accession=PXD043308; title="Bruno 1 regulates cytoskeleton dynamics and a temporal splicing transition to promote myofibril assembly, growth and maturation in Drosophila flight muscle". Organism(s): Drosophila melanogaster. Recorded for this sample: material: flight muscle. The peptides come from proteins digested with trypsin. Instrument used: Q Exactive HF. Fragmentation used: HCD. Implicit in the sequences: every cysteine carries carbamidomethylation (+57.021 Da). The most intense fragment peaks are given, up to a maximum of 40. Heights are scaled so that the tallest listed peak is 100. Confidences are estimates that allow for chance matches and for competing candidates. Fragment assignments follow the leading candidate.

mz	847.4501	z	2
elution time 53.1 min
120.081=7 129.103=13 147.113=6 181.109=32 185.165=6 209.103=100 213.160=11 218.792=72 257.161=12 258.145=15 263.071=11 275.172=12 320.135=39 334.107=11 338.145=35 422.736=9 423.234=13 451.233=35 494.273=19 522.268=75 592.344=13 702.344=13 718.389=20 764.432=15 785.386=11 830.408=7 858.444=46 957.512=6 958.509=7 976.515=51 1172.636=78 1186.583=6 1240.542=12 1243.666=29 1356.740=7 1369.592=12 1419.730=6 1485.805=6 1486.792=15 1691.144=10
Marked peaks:
* 147.11 = y1
* 275.17 = y2
* 592.34 = y5
* 764.43 = y7
* 976.52 = y9
* 1172.64 = y11
* 1243.67 = y12
* 1356.74 = y13
* 1485.81 = y14
* 209.10 = b2
* 338.15 = b3
* 451.23 = b4
* 522.27 = b5
* 718.39 = b7
* 1419.73 = b14
* 129.10 = y1-H2O
* 257.16 = y2-H2O
* 258.15 = y2-NH3
* 958.51 = y9-H2O
* 320.14 = b3-H2O
* 181.11 = a2
* 423.23 = a4
* 494.27 = a5
* 120.08 = F immonium
Interpretation: HAELAPVPDTAGFIQK [0.99]
PTMs: none
Elemental formula: C77H120N20O23
Share of listed intensity explained: 72%
Backbone bonds with an ion: 9 of 15
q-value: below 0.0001
Observed mass: 1692.886 Da
Order not shown by the fragments: H1-A2, P6-V7, P8-D9, T10-A11, G12-I14